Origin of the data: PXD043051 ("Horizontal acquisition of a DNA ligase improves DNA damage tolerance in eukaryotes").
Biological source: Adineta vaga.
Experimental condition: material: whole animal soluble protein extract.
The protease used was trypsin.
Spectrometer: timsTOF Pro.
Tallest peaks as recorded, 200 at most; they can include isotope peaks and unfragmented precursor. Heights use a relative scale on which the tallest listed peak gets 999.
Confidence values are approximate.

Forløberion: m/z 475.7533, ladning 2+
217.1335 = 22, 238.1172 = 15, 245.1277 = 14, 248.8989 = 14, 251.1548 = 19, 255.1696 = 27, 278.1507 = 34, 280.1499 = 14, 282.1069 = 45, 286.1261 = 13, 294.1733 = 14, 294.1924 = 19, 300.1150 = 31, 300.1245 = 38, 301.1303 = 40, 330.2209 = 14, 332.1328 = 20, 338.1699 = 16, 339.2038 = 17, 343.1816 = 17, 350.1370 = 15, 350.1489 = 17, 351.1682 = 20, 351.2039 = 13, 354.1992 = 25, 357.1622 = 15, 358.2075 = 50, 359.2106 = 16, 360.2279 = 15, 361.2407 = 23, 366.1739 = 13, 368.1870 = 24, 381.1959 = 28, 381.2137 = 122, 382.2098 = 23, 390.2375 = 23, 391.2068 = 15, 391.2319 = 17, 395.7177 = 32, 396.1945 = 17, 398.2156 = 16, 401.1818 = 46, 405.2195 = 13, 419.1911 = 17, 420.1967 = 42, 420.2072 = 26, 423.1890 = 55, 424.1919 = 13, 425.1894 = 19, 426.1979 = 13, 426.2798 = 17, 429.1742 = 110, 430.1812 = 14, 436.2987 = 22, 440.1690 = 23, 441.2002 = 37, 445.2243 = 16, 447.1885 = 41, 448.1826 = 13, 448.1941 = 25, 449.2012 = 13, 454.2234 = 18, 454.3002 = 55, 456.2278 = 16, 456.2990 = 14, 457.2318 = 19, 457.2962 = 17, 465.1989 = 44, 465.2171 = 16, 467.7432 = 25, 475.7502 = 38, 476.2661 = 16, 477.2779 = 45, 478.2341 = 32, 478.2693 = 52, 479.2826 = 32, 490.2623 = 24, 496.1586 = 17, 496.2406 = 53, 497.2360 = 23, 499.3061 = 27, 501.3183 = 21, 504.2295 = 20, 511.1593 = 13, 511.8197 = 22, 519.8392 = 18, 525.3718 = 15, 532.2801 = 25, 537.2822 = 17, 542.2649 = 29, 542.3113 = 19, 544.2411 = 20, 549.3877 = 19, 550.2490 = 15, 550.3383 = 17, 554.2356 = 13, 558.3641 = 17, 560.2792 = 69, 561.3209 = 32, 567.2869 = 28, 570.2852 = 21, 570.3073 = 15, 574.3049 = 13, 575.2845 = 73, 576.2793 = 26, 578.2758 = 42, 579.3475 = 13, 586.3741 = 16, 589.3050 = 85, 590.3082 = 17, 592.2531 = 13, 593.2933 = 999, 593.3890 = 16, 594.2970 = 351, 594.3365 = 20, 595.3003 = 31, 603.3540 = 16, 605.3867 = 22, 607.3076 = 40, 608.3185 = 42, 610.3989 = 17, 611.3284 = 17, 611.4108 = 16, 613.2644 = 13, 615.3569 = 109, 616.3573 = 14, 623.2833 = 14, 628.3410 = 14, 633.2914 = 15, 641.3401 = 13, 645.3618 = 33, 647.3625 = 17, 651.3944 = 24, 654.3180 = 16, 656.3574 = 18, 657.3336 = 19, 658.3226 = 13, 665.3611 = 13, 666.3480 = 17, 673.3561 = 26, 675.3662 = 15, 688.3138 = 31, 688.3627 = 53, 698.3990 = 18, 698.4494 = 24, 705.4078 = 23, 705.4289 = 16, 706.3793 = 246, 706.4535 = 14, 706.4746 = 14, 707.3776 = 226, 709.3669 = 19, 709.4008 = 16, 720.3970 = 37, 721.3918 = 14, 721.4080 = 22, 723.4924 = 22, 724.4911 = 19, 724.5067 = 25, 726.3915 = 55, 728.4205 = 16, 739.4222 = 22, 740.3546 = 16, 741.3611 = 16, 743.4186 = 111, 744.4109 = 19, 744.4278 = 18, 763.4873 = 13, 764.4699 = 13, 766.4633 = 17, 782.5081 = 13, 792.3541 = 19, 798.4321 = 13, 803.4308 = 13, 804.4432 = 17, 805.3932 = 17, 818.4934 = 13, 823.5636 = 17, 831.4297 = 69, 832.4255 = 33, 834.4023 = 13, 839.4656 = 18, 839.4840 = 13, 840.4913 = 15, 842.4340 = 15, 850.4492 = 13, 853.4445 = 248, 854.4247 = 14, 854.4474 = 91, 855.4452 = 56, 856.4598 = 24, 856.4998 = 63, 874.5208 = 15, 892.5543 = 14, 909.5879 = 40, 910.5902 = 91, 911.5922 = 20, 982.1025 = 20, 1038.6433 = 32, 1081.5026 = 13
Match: PFIPDSFK (0.99)
Mods: none | Molecular formula: C47H67N9O12 | Theoretical neutral mass: 949.4909 Da | Mass error: +1.2 ppm | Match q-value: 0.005 | From protein: Sodefrin repeats A (B3G3Z6) | Termini: one end was not made by the enzyme | Stretches of unproven order: F7-K8
What each peak is: 381.2137 -> y3 +SFK, 496.2406 -> y4 +D, 593.2933 -> y5 +P, 706.3793 -> y6 +I, 853.4445 -> y7 +F, 245.1277 -> b2 +PF, 358.2075 -> b3 +I, 570.2852 -> b5 +PD, 657.3336 -> b6 +S, 478.2341 -> y4-18, 575.2845 -> y5-18, 688.3627 -> y6-18, 217.1335 -> a2, 330.2209 -> a3, 475.7502 -> precursor(2+), 350.1370 -> DSF internal, 447.1885 -> PDSF internal, 359.2106 -> b3 isotope, 448.1941 -> PDSF internal isotope, 449.2012 -> PDSF internal 2nd isotope, 594.2970 -> y5 isotope, 595.3003 -> y5 2nd isotope, 707.3776 -> y6 isotope, 854.4474 -> y7 isotope, 855.4452 -> y7 2nd isotope